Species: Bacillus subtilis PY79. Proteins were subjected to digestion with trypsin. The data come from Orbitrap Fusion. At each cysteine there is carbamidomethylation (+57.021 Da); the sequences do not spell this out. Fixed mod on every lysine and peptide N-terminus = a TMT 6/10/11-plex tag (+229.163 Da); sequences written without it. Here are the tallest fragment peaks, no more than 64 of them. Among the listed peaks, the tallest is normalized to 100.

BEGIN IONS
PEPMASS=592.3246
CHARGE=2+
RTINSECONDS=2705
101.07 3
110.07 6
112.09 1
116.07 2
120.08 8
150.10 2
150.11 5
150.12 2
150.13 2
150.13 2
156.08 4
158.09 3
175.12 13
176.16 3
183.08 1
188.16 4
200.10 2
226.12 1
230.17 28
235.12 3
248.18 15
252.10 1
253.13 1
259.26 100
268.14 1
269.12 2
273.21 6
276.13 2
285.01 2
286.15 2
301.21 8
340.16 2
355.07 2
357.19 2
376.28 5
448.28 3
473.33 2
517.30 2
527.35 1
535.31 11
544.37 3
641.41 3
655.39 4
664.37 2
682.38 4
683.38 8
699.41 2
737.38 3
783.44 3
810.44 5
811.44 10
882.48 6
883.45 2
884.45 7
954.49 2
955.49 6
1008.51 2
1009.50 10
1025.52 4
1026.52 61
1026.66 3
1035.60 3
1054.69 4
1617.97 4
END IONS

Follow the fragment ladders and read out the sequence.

From precursor m/z 592.3246 and charge 2+, the neutral mass comes to 1182.635 Da.

b series (read from the N-terminus; start 1.007, a proton):
b1 301.21: +300.20 = A with the terminal +229.16
b2 448.28: +147.07 = F
b3 535.31: +87.03 = S
b4 682.38: +147.07 = F
b5 810.44: +128.06 = Q
From the final b ion to the full peptide (MH+, water subtracted): 355.19 = a gap of unknown composition

What the steps support is AFSFQ[gap 355.19]; they leave the rest open.

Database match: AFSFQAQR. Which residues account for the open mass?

Gap 355.19 -> AQR (355.197)
The peptide's calculated mass is 1182.635 Da.

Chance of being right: 99%
Peak annotations:
intact tag: 230.17
y1+: 175.12
b3+: 535.31
immonium F: 120.08
b1+: 301.21
a1+: 273.21
b5+: 810.44
b4+: 682.38
b2+: 448.28
immonium Q: 101.07
y1-NH3+: 158.09
y2-NH3+: 286.15
b3-H2O+: 517.30
b4-H2O+: 664.37
y3-NH3+: 357.19
y7+: 883.45
immonium R-NH3: 112.09